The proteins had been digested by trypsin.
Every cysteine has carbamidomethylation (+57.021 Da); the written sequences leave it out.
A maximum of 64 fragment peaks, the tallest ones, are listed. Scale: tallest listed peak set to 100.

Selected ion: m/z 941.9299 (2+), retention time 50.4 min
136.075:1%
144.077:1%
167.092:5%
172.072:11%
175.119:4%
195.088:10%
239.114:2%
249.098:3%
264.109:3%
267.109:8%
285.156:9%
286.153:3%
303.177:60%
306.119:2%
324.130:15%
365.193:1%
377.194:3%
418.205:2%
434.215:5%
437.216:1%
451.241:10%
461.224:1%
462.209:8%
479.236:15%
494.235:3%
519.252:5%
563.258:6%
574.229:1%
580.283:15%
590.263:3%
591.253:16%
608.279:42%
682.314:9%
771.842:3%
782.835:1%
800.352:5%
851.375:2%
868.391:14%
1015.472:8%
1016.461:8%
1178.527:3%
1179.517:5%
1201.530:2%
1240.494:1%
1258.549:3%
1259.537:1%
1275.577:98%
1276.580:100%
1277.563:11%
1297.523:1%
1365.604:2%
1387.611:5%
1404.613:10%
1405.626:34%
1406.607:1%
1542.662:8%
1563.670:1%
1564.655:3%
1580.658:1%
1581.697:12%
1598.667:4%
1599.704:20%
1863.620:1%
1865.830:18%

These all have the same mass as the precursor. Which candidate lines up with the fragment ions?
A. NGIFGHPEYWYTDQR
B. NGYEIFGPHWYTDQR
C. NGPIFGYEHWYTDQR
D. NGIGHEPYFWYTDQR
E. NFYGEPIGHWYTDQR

(D)

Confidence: 99%
Peak annotations: 175.119 = y1; 303.177 = y2; 418.205 = y3; 519.252 = y4; 682.314 = y5; 1178.527 = y8; 1275.577 = y9; 1404.613 = y10; 172.072 = b2; 285.156 = b3; 479.236 = b5; 608.279 = b6; 868.391 = b8; 1015.472 = b9; 286.153 = y2-NH3; 1258.549 = y9-NH3; 461.224 = b5-H2O; 462.209 = b5-NH3; 590.263 = b6-H2O; 591.253 = b6-NH3; 851.375 = b8-NH3; 144.077 = a2; 451.241 = a5; 580.283 = a6; 167.092 = GH-CO internal; 195.088 = GH internal; 239.114 = HE-CO internal; 249.098 = HE-H2O internal; 267.109 = HE internal; 306.119 = GHE-H2O internal; 324.130 = GHE internal; 365.193 = GIGH internal; 437.216 = IGHE internal; 136.075 = imm. Y; 1276.580 = y9 isotope